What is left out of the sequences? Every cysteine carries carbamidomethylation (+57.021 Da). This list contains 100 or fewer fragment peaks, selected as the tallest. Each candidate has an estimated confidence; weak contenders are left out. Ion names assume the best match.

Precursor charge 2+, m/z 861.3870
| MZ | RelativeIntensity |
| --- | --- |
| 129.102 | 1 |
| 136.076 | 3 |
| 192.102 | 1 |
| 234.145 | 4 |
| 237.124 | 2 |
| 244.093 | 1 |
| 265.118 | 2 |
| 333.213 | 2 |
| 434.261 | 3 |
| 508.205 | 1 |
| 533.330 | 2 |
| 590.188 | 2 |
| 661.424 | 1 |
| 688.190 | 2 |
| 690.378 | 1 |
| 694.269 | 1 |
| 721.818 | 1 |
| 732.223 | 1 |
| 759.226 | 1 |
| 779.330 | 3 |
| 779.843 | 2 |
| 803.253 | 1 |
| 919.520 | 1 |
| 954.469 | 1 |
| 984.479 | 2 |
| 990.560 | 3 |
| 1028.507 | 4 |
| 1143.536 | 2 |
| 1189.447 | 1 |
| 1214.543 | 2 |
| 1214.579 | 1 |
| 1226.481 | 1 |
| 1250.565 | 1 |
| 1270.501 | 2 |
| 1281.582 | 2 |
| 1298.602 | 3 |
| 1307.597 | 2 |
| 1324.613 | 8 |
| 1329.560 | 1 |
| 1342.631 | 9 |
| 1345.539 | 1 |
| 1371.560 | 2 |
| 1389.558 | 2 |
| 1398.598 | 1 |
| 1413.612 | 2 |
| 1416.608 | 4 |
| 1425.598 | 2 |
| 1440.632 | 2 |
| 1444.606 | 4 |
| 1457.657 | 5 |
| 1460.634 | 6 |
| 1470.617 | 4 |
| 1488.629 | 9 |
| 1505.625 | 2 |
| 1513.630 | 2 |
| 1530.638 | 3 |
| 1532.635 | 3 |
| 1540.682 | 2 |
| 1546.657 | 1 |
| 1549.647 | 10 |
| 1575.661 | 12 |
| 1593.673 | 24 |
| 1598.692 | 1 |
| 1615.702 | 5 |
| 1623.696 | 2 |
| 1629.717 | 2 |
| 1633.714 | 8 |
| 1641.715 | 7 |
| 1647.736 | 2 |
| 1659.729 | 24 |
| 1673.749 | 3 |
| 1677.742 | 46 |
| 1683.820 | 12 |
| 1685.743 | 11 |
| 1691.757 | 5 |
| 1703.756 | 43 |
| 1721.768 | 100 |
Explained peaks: 234.145 (y2), 333.213 (y3), 434.261 (y4), 533.330 (y5), 661.424 (y6), 919.520 (y9), 990.560 (y10), 1143.536 (y11), 1214.579 (y12), 1342.631 (y13), 1457.657 (y14), 265.118 (b2), 508.205 (b4), 803.253 (b7), 1189.447 (b11), 1389.558 (b13), 1488.629 (b14), 1575.661 (b15), 129.102 (y1-H2O), 1324.613 (y13-H2O), 1440.632 (y14-NH3), 1540.682 (y15-H2O), 1270.501 (b12-H2O), 1371.560 (b13-H2O), 1470.617 (b14-H2O), 779.330 (b15-H2O^2), 237.124 (a2), 1460.634 (a14), 1721.768 (prec), 136.076 (Imm-Y)
Rank 1: YTDQADASGNKVTVSK, carrying a calcium ion in place of two protons (+37.947 Da) at an undetermined site [highly likely, 90%]
Source protein: Uncharacterized protein (NVIE_016740, A0A060HS03); Location: 942-957

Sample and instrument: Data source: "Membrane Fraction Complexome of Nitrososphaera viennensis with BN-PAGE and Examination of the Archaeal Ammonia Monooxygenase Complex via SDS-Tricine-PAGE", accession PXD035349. Source species: Nitrososphaera viennensis EN76. Sample details: strain: EN76; material: membrane fraction; medium: freshwater medium with ammonium chloride and pyruvate; setting: continuous bioreactor culture; extract: n-dodecyl-beta-D-maltoside solubilised membrane proteins, gel bands. Digestion: trypsin. The measurements were made on Q Exactive HF. Fragment peaks have been charge-reduced to 1+ wherever their charge could be determined.